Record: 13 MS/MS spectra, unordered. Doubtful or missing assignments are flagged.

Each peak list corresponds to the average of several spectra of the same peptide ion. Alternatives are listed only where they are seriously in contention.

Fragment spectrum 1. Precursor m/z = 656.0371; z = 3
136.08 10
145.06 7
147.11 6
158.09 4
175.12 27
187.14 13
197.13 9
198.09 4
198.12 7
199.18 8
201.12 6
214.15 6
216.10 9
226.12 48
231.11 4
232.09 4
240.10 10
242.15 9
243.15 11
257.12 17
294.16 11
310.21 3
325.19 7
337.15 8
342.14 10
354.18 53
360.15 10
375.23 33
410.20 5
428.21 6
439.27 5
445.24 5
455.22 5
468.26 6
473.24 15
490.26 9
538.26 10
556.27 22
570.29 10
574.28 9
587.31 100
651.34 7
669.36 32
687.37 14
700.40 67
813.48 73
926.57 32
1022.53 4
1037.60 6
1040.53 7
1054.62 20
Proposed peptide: SGSQLTIPQQLILPDTVR - 99%
Monoisotopic mass: 1965.0895 Da
Order taken from the database: S1-G2, P8-Q9, T16-V17
Assignments:
y5	587.31
y7	813.48
y6	700.40
PQQ internal	354.18
PQ internal	226.12
y3	375.23
y8	926.57
b7-H2O	669.36
y1	175.12
b6-H2O	556.27
y9	1054.62
QQ internal	257.12
b5	473.24
b7	687.37
y5++	294.16
b4-H2O	342.14
b4	360.15
y5-NH3	570.29
y4	490.26
b6	574.28
QL internal	242.15
SQ internal	216.10
PQ-CO internal	198.12
b2	145.06
b10	1040.53
y9-NH3	1037.60
QL-CO internal	214.15
TV internal	201.12
a5	445.24
b5-H2O	455.22
b10-H2O	1022.53
b3	232.09
y1-NH3	158.09
SQ-H2O internal	198.09

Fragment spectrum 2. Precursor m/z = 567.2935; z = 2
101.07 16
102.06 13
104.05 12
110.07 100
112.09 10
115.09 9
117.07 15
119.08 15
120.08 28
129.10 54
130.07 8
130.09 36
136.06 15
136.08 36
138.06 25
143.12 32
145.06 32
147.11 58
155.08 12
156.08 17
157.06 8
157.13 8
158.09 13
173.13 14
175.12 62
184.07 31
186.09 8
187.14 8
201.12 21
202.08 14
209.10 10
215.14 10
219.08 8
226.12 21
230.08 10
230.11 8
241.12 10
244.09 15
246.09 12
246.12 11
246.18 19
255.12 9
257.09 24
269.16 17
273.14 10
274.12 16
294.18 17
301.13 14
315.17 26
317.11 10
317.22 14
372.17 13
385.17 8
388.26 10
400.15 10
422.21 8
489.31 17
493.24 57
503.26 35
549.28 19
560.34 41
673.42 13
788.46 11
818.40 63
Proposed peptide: SGSNDIATAAVK - 99%
Monoisotopic mass: 1132.5724 Da
Order taken from the database: S1-G2, S3-N4
Assignments:
y1	147.11
y1-H2O	129.10
y6	560.34
y1-NH3	130.09
b2	145.06
ATAA internal	315.17
y2	246.18
y5	489.31
a2	117.07
y3	317.22
y7	673.42
y8	788.46
y4	388.26
SND internal	317.11

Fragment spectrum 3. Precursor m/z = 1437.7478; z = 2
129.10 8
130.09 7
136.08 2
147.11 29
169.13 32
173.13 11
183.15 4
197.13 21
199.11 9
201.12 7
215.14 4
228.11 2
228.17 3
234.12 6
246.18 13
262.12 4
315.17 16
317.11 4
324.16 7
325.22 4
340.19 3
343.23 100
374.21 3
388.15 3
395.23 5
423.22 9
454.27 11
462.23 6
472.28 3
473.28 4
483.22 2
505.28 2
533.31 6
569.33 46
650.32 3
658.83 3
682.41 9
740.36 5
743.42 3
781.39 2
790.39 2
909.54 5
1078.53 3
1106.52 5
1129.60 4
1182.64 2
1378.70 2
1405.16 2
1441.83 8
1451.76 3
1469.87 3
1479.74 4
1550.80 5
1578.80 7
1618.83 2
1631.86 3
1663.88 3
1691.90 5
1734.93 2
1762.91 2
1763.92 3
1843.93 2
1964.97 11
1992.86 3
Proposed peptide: SLNFATSDN[Deamidated]RPLYVIASDGGLLPEPVK - 99%
Monoisotopic mass: 2873.4811 Da
Order taken from the database: S1-L2, A5-V14, A16-D18, G19-L21
Assignments:
y3	343.23
y5	569.33
PV-CO internal	169.13
y1	147.11
PV internal	197.13
b3	315.17
y2	246.18
a2	173.13
y4-H2O	454.27
y6	682.41
PEPV internal	423.22
y1-H2O	129.10
PEP internal	324.16
b2	201.12
y1-NH3	130.09
b4	462.23
NF-CO internal	234.12
y9	909.54
y3-H2O	325.22
NF internal	262.12
PLYV internal	473.28
SDGG internal	317.11
LPE internal	340.19
y4	472.28
y2-H2O	228.17
PLY internal	374.21
imm. Y	136.08
y12	1182.64
b14-H2O++	781.39
b14++	790.39

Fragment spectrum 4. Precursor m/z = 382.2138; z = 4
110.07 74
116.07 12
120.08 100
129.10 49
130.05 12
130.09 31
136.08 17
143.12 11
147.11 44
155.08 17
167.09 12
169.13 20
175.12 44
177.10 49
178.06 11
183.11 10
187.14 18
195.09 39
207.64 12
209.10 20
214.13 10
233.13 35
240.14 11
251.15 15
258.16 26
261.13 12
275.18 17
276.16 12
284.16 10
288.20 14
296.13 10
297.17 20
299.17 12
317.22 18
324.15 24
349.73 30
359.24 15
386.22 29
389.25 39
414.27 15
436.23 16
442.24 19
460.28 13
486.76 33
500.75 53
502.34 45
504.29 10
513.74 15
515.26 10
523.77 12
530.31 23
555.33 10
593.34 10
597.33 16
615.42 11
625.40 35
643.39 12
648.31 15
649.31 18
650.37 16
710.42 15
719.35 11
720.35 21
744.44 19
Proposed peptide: RTQESTLLHAIEK - 99%
Monoisotopic mass: 1524.8260 Da
Order taken from the database: R1-T2, S5-L7
Assignments:
imm. H	110.07
y1-H2O	129.10
y1	147.11
y3	389.25
y1-NH3	130.09
b3	386.22
b2	258.16
y5	597.33
y6	710.42
y4	460.28
y5++	299.17
y2	276.16
b2-H2O	240.14
b4	515.26

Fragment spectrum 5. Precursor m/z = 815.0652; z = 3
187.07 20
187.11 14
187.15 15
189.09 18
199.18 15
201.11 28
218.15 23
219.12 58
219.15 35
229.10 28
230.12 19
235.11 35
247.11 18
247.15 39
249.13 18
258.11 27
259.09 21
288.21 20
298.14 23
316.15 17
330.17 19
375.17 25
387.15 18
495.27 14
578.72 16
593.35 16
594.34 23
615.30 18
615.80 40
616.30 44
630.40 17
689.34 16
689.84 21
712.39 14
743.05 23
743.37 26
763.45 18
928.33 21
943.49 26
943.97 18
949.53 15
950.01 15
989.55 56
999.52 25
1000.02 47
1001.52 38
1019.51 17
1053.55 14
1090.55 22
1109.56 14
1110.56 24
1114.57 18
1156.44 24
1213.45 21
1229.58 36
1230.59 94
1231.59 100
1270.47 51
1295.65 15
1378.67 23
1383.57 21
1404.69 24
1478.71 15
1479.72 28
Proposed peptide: SEPMLNDTESYFNTAIKNAVAK - 60%
Assignments:
y18++	1000.02
y20+++ isotope	743.37
y17++	943.49
y20+++	743.05
y2	218.15
a2	189.09
y6	630.40

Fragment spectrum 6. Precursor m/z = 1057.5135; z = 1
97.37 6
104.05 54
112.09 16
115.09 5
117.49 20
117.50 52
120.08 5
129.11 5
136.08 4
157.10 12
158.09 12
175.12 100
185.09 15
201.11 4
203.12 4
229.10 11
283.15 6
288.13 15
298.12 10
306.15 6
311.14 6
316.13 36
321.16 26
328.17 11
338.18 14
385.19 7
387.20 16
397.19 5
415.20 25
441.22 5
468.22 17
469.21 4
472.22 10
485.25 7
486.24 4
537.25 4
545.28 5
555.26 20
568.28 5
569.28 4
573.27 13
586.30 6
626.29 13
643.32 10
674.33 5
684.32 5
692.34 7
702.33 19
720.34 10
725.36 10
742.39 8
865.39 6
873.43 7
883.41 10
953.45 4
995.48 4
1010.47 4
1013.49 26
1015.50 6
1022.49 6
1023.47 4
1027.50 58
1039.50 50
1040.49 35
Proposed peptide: SPMVGTFYR - 99%
Monoisotopic mass: 1056.5063 Da
Order taken from the database: S1-P2
Assignments:
y1	175.12
imm. M	104.05
precursor-H2O	1039.50
b3	316.13
precursor-NH3	1040.49
b4	415.20
b6-H2O	555.26
b7-H2O	702.33
a4	387.20
imm. R-NH3	112.09
b2	185.09
a3	288.13
y2	338.18
b6	573.27
y5-NH3	626.29
a2	157.10
PM internal	229.10
PMV internal	328.17
b7	720.34
y6-NH3	725.36
y5	643.32
b8	883.41
b5	472.22
y6	742.39
y3	485.25
a7	692.34
y7	873.43
PMVG internal	385.19
b8-H2O	865.39
FY-CO internal	283.15
FY internal	311.14
GTF internal	306.15
y4	586.30
y4-H2O	568.28
b4-H2O	397.19
imm. F	120.08
imm. R	129.11
a6	545.28
GTFY internal	469.21
PM-CO internal	201.11
y8-NH3	953.45
PMVGT internal	486.24
y4-NH3	569.28
imm. Y	136.08

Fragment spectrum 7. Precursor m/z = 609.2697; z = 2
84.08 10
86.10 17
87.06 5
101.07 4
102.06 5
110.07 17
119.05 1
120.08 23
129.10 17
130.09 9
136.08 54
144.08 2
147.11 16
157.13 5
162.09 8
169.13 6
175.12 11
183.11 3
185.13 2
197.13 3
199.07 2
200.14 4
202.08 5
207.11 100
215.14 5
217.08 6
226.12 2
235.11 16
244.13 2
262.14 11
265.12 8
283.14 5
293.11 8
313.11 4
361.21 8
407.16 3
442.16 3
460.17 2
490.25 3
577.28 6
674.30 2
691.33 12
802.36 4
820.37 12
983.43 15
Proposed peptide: SFYENSEVDK - 99%
Monoisotopic mass: 1216.5248 Da
Order taken from the database: S1-F2
Assignments:
a2	207.11
imm. Y	136.08
imm. F	120.08
y1-H2O	129.10
b2	235.11
y1	147.11
y8	983.43
y6	691.33
y7	820.37
y2	262.14
imm. K-NH3	84.08
y1-NH3	130.09
y3	361.21
YE-CO internal	265.12
YE internal	293.11
SE internal	217.08
y5	577.28
imm. N	87.06
imm. E	102.06
NS internal	202.08
y7-H2O	802.36
y4	490.25
YEN internal	407.16
ENSE internal	460.17
SE-H2O internal	199.07
y6-NH3	674.30
y2-H2O	244.13

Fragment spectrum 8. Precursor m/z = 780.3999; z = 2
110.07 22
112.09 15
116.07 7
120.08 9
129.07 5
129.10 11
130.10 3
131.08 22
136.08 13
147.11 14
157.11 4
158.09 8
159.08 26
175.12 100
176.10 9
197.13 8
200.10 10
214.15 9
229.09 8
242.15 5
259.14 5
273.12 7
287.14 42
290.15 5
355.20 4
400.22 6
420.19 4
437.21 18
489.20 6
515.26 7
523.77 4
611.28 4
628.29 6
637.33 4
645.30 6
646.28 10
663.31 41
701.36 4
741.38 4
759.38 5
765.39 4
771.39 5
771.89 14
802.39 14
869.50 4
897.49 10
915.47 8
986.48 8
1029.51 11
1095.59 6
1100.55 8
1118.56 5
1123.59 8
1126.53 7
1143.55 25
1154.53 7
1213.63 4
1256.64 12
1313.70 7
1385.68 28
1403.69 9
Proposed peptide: SAQINNIRPEFDR - 99%
Monoisotopic mass: 1558.7852 Da
Order taken from the database: S1-A2, N6-I7, P9-E10
Assignments:
y1	175.12
b3	287.14
y5	663.31
b12	1385.68
b2	159.08
y9-NH3	1143.55
a2	131.08
y3	437.21
imm. R-NH3	112.09
precursor-NH3++	771.89
y6-NH3	802.39
y10-NH3	1256.64
y8-NH3	1029.51
AQ internal	200.10
y5-NH3	646.28
b8	897.49
imm. F	120.08
QI-CO internal	214.15
y7-NH3	915.47
y1-NH3	158.09
b10	1123.59
NN internal	229.09
y2-NH3	273.12
y8-NH3++	515.26
b4	400.22
PEFD internal	489.20
a10	1095.59
y5-H2O	645.30
precursor-H2O++	771.39
y2	290.15
a3	259.14
QI internal	242.15
y3-NH3	420.19
y8++	523.77
b6-NH3	611.28
y11++	701.36
a8	869.50
y10++	637.33
b7	741.38
y1-H2O	157.11

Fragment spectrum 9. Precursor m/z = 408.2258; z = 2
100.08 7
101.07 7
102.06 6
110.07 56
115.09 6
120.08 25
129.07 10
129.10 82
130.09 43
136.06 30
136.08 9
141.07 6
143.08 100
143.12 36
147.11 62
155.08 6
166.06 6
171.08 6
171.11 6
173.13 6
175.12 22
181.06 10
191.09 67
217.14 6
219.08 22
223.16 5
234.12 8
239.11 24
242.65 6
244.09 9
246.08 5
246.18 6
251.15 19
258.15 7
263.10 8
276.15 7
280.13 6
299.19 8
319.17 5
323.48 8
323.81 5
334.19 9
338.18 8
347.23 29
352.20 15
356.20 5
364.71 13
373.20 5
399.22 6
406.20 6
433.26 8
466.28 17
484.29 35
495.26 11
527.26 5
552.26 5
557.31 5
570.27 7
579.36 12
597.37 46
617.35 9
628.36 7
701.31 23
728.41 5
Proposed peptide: SMIHTVK - 99%
Monoisotopic mass: 814.4371 Da
Order taken from the database: none
Assignments:
y1-H2O	129.10
a2	191.09
y1	147.11
imm. H	110.07
y5	597.37
y1-NH3	130.09
y4	484.29
y3	347.23
HT internal	239.11
b2	219.08
IH internal	251.15
y4-H2O	466.28
IHT internal	352.20
y6++	364.71
y5-H2O	579.36
IHT-H2O internal	334.19
HTV internal	338.18
y5++	299.19
b5	570.27
precursor-H2O++	399.22
y4++	242.65
y2	246.18
b5-H2O	552.26
y6-NH3++	356.20
IH-CO internal	223.16
y6	728.41

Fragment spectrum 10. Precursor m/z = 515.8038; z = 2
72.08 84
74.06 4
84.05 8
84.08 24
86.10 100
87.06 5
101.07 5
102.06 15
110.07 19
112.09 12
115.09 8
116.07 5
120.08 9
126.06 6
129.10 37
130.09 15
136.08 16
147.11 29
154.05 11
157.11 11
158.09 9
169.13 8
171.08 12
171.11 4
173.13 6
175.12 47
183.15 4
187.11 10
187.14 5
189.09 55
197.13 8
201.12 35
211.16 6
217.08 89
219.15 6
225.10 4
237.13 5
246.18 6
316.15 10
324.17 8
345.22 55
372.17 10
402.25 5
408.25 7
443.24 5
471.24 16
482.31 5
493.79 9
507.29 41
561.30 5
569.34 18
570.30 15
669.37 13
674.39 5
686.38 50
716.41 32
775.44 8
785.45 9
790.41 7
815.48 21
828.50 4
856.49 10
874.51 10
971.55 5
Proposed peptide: RVTLTDVAR - 99%
Monoisotopic mass: 1029.5931 Da
Order taken from the database: T5-D6
Assignments:
imm. L/I	86.10
imm. V	72.08
y3	345.22
b6	686.38
y1	175.12
precursor-NH3++	507.29
b6-NH3	669.37
imm. R-NH3	112.09
y1-H2O	157.11
y8	874.51
TDV internal	316.15
b8	856.49
y1-NH3	158.09
b7	785.45
y7	775.44
y6	674.39
y5	561.30
imm. T	74.06
a8	828.50

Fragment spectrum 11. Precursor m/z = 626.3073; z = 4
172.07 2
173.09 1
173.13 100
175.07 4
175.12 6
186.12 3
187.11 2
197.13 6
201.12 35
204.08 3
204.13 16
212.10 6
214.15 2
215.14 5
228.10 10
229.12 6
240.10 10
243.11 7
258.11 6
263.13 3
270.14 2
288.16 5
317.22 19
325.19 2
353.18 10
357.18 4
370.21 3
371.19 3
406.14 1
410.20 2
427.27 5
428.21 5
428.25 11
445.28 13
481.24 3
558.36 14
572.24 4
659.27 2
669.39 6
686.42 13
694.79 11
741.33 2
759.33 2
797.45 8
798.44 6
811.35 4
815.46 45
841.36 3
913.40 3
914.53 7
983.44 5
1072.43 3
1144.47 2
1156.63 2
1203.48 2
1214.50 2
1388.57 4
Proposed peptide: SISSAC[Carbamidomethyl]ATSAHC[Carbamidomethyl]IGNAVEQIQLGK - 90%
Monoisotopic mass: 2501.2003 Da
Order taken from the database: S1-I2, S4-I13, G14-N15, G23-K24
Assignments:
a2	173.13
y7	815.46
b2	201.12
y3	317.22
y2	204.13
y5	558.36
y4	445.28
y6	686.42
y4-NH3	428.25
EQ-H2O internal	240.10
EQI-H2O internal	353.18
y7-H2O	797.45
y8	914.53
GNA internal	243.11
y6-NH3	669.39
y7-H2O isotope	798.44
VE internal	229.12
EQ internal	258.11
y4-H2O	427.27
b3	288.16
b5-H2O	428.21
SS internal	175.07
b4-H2O	357.18
QIQ internal	370.21
y2-H2O	186.12
EQI internal	371.19
GN internal	172.07
y11	1156.63
b3-H2O	270.14
y2-NH3	187.11
b15++	759.33
AT internal	173.09
SSAC[Carbamidomethyl] internal	406.14

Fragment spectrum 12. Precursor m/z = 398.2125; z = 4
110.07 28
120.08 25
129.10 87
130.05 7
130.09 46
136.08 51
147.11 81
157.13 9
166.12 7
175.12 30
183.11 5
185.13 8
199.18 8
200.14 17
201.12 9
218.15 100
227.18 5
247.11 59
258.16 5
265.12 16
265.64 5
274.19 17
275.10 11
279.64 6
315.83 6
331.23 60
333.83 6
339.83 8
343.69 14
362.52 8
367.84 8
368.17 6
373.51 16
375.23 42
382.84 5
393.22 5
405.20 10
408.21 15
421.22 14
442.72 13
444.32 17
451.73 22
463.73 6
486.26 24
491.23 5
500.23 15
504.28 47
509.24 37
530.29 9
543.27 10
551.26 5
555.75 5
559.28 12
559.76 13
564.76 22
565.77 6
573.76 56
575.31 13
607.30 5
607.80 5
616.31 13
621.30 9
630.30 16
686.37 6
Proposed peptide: RTYHKESDELIAK - 99%
Monoisotopic mass: 1588.8209 Da
Order taken from the database: R1-T2
Assignments:
y2	218.15
y1-H2O	129.10
y1	147.11
y3	331.23
TY-H2O internal	247.11
b9++	573.76
imm. Y	136.08
y1-NH3	130.09
b8++	509.24
imm. H	110.07
b9-H2O++	564.76
b7++	451.73
y2-H2O	200.14
y4	444.32
TY internal	265.12
b10++	630.30
b8-H2O++	500.23
b6++	408.21
b3	421.22
b5++	343.69
b7-H2O++	442.72
IA-CO internal	157.13
b10-H2O++	621.30
y2-NH3	201.12
b8+++	339.83
LI-CO internal	199.18
IA internal	185.13
y3++	166.12
b4++	279.64
b5	686.37
b9+++	382.84
LI internal	227.18
a3	393.22
b2	258.16

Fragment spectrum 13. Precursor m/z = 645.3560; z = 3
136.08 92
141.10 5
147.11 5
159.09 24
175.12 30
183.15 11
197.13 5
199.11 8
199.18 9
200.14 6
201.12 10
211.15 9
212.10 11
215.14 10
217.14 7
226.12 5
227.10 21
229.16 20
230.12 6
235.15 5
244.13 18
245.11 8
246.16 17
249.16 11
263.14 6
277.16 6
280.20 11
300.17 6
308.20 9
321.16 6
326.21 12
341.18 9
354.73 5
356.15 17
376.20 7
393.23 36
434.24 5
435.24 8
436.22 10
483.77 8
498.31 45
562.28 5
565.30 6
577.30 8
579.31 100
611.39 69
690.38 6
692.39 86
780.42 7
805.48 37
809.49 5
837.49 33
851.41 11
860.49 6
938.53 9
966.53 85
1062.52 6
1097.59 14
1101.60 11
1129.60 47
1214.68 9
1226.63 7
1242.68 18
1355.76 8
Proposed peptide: RLIDLPEEYLLWFAR - 99%
Monoisotopic mass: 1933.0462 Da
Order taken from the database: R1-D4
Assignments:
y4	579.31
imm. Y	136.08
y5	692.39
b8	966.53
b5	611.39
b9	1129.60
b4	498.31
y6	805.48
y3	393.23
b7	837.49
y1	175.12
imm. W	159.09
PE internal	227.10
b10	1242.68
PEE internal	356.15
y2	246.16
y8	1097.59
YL-CO internal	249.16
LP-CO internal	183.15
a9	1101.60
a8	938.53
LP internal	211.15
a10	1214.68
b8++	483.77
PE-CO internal	199.11
b11	1355.76
y3-NH3	376.20
y9	1226.63
b9++	565.30
YL internal	277.16
LW internal	300.17
y4-NH3	562.28
b6++	354.73
a7	809.49

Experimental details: Taxon: Escherichia coli. MS2 fragmentation method: HCD.